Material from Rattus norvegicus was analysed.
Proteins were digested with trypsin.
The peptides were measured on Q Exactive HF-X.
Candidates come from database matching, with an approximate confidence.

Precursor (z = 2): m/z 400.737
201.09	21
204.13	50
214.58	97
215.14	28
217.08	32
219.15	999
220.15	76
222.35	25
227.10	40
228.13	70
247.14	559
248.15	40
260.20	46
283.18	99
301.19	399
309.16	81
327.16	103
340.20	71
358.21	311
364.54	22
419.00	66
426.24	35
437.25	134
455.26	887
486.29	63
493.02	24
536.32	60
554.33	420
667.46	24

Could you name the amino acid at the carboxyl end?
Lysine, i.e. K.

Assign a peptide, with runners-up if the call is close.
1) FVVPGPGK (98%)

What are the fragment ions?
a2+	219.15
y5++	228.13
b2+	247.14
y3+	301.19
y4-H2O+	340.20
y4+	358.21
y5+	455.26
y6+	554.33